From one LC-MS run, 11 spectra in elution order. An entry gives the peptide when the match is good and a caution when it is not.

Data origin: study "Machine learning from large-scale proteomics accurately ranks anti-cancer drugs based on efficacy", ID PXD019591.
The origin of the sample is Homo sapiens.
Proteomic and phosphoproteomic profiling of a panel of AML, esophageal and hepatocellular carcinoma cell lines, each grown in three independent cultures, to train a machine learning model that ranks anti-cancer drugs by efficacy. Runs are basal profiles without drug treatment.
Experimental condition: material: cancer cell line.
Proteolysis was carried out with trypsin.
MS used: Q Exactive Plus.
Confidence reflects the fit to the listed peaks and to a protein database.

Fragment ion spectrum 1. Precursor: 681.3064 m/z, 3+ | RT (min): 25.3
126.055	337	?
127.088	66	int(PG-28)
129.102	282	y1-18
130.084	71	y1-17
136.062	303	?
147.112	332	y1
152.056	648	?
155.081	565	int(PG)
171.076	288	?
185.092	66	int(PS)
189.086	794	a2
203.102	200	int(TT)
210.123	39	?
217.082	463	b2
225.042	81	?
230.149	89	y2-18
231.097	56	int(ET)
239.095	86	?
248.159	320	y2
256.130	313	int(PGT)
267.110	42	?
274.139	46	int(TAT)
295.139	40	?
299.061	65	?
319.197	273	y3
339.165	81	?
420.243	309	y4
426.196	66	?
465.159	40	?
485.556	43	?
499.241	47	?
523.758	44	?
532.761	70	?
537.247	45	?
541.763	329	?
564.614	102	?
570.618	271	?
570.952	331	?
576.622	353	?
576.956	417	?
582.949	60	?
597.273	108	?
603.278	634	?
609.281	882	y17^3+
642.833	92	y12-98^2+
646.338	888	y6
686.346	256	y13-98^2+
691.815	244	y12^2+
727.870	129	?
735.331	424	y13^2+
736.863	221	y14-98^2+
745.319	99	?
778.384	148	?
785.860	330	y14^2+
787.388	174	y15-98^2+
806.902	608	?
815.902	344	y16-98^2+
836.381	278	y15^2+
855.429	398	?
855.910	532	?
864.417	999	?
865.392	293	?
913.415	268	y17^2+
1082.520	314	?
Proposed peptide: SEPGTTSTQRPSS[+79.9663]PETATK
Assignment confidence: 75%
Other candidates: SEPGTTSTQRPS[+79.9663]SPETATK (confidence 15%); SEPGTTST[+79.9663]QRPSSPETATK (confidence 5%)
Species: Homo sapiens

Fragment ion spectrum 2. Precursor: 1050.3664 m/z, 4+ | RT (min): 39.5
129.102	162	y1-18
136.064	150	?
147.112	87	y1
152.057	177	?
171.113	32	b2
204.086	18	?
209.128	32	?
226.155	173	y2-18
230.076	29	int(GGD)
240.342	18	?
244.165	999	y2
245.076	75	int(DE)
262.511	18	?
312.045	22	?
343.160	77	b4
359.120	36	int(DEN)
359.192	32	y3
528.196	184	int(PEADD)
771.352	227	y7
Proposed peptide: LGGDEDGYEEEEDENS[+79.9663]RQS[+79.9663]EDDDS[+79.9663]ETEKPEADDPK
Assignment confidence: 10%
Other candidates: LGGDEDGYEEEEDENSRQS[+79.9663]EDDDS[+79.9663]ET[+79.9663]EKPEADDPK (confidence 5%); LGGDEDGYEEEEDENS[+79.9663]RQS[+79.9663]EDDDSET[+79.9663]EKPEADDPK (confidence 5%); LGGDEDGYEEEEDENS[+79.9663]RQSEDDDS[+79.9663]ET[+79.9663]EKPEADDPK (confidence 5%)

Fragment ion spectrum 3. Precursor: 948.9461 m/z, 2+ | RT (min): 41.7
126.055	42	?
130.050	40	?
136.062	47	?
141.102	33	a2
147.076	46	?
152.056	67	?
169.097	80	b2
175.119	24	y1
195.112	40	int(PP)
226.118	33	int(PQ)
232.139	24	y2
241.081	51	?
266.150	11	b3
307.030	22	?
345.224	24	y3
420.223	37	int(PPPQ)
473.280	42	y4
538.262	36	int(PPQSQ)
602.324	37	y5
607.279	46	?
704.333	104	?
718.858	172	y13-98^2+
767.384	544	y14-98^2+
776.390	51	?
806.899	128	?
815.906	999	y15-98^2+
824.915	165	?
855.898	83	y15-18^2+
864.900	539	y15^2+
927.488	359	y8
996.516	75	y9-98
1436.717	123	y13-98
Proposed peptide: PAPPPQSQS[+79.9663]PEVEQLGR
Assignment confidence: 95%
Other candidates: PAPPPQS[+79.9663]QSPEVEQLGR (confidence 5%)
Mods: phosphorylation on S9; Chemical formula: C78H126N23O30P; Error: -0.1 ppm; Species: Homo sapiens

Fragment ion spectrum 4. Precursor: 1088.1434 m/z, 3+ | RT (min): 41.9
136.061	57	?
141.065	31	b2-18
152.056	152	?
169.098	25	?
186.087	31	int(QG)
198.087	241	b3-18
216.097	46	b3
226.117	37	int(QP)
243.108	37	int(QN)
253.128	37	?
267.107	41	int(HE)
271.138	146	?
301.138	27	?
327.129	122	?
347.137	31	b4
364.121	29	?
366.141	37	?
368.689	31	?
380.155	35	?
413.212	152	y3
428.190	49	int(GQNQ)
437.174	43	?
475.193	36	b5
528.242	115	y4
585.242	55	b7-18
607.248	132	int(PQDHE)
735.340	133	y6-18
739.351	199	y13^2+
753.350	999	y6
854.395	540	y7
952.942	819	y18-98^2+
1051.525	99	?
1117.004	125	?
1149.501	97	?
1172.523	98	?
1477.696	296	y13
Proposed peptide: GTGMQGASIQGGSQPGGFS[+79.9663]PGQNQVTPQDHEK
Assignment confidence: 90%
Other candidates: none close
Mods: phosphorylation on S19; Chemical formula: C131H205N42O52PS; Error: -1.9 ppm; Species: Homo sapiens; Termini: one end was not made by the enzyme

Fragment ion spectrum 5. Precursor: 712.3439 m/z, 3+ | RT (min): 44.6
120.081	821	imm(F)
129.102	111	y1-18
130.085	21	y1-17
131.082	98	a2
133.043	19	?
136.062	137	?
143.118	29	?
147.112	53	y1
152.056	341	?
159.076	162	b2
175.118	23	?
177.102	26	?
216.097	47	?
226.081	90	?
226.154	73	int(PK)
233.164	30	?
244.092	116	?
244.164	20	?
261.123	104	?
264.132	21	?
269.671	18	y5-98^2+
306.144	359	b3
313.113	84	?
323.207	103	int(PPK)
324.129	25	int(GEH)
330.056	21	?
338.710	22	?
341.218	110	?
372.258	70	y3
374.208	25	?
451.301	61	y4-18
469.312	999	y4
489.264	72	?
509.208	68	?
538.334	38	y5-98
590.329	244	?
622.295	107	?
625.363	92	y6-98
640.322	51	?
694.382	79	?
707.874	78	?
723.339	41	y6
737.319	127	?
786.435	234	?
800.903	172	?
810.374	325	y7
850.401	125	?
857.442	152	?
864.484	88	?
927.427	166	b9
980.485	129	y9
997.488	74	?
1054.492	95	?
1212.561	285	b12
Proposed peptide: TGFLGEHGQLDGLSSS[+79.9663]PPKK
Assignment confidence: 98%
Other candidates: none close
Mods: phosphorylation on S16; Chemical formula: C90H144N25O33P; Error: +0.1 ppm; Species: Homo sapiens; Termini: one end was not made by the enzyme

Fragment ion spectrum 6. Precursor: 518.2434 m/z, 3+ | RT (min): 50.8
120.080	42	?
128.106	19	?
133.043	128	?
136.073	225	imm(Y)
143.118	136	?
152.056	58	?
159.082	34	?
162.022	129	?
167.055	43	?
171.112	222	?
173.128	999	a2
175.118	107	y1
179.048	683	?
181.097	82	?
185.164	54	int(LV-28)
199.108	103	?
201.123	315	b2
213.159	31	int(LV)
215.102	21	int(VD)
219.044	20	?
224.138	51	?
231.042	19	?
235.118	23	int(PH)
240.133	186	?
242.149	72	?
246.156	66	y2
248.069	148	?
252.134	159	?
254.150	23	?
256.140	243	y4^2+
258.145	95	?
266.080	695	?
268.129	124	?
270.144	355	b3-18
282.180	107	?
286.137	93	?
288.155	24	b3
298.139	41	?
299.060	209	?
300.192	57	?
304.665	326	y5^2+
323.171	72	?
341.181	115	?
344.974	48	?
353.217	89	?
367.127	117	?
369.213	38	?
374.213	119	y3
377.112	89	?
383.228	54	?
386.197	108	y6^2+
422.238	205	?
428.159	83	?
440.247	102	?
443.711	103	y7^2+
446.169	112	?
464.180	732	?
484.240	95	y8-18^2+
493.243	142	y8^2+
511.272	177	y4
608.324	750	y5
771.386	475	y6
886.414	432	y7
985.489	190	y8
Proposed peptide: SLSS[+79.9663]LVDYPHQAR
Assignment confidence: 60%
Other candidates: SLS[+79.9663]SLVDYPHQAR (confidence 35%)
Species: Homo sapiens

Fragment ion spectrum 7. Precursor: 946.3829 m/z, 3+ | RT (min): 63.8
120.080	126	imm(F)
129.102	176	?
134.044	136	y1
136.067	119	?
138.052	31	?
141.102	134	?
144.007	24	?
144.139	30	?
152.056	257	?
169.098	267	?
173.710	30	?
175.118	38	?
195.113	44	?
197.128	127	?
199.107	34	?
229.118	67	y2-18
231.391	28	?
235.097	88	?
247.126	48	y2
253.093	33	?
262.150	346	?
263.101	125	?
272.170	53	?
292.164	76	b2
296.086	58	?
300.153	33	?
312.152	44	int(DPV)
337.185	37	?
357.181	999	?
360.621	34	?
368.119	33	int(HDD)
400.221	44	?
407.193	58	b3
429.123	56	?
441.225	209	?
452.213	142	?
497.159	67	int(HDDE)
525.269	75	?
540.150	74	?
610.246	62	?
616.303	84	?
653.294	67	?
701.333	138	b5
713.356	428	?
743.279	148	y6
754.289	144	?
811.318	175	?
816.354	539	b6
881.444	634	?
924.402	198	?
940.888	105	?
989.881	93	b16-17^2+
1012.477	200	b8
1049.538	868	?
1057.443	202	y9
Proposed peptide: YKDFFDPVES[+79.9663]DEDITNVHDDELD
Assignment confidence: 85%
Other candidates: none close
Mods: phosphorylation on S10; Chemical formula: C120H170N27O51P; Error: -0.3 ppm; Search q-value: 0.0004; Species: Homo sapiens; Termini: one end was not made by the enzyme

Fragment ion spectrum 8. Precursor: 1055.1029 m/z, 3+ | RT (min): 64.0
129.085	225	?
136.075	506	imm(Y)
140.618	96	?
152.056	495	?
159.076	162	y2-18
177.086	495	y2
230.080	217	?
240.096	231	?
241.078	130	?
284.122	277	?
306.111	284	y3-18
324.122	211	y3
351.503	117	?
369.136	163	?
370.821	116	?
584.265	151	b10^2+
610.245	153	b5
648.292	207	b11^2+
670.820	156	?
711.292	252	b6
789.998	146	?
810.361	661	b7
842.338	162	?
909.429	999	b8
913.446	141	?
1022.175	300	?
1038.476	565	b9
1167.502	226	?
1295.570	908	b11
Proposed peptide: DIDHETVVEEQIIGENS[+79.9663]PPDYSEYM[+15.9949]TG
Assignment confidence: 75%
Other candidates: DIDHETVVEEQIIGENSPPDYS[+79.9663]EYM[+15.9949]TG (confidence 10%)
Species: Homo sapiens

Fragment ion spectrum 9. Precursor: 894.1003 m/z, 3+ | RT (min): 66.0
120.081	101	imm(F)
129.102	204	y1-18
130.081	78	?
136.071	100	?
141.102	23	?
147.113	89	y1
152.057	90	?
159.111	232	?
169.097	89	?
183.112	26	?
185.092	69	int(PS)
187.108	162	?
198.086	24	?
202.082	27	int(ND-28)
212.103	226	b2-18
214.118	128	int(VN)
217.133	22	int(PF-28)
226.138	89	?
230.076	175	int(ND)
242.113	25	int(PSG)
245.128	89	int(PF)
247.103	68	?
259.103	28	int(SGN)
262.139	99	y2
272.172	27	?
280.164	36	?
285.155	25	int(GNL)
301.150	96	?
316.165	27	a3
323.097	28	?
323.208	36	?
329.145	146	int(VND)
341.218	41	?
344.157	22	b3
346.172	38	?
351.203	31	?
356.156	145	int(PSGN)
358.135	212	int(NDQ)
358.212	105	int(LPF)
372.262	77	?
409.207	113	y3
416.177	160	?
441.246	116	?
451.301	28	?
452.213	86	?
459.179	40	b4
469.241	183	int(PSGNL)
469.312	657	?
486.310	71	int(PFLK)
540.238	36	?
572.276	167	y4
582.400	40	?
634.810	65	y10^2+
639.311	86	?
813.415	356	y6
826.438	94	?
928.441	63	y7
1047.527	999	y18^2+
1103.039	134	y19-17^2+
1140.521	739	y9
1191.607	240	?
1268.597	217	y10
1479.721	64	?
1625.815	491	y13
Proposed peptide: [+43.0058]-SVNDQPSGNLPFLKPDDIQYFDK
Assignment confidence: 25%
Other candidates: none close

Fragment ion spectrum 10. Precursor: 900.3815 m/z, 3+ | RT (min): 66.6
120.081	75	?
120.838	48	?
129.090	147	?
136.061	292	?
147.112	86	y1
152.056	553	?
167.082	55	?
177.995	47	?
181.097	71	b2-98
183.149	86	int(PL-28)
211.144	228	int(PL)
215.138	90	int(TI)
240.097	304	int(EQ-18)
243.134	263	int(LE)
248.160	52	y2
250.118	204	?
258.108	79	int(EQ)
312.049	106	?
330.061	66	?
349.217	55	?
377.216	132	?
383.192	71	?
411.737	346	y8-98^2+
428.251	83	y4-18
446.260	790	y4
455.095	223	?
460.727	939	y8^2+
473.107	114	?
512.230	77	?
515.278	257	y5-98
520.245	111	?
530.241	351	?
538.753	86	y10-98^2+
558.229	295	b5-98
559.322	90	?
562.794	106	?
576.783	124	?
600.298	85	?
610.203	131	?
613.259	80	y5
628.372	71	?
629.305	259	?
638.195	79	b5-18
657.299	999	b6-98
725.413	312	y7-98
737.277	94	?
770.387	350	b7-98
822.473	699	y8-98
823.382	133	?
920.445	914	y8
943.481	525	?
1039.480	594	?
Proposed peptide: T[+79.9663]PS[+79.9663]PLVLEGTIEQSS[+79.9663]PPLS[+79.9663]PTTK
Assignment confidence: 70%
Other candidates: T[+79.9663]PS[+79.9663]PLVLEGTIEQS[+79.9663]SPPLS[+79.9663]PTTK (confidence 20%); T[+79.9663]PS[+79.9663]PLVLEGT[+79.9663]IEQSSPPLS[+79.9663]PTTK (confidence 10%)
Species: Homo sapiens

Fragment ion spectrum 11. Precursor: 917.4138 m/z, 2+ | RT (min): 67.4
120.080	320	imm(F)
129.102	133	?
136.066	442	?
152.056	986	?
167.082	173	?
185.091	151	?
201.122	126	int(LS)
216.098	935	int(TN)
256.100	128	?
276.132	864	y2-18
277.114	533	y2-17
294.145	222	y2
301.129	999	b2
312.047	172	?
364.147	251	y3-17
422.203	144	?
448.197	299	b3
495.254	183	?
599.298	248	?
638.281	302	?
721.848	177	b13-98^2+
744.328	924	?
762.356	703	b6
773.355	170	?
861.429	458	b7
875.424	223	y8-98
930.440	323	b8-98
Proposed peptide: YHFSNLVS[+79.9663]PTNLSQF
Assignment confidence: 85%
Other candidates: none close
Mods: phosphorylation on S8; Chemical formula: C81H117N20O27P; Error: -0.2 ppm; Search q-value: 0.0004; Species: Homo sapiens; Termini: one end was not made by the enzyme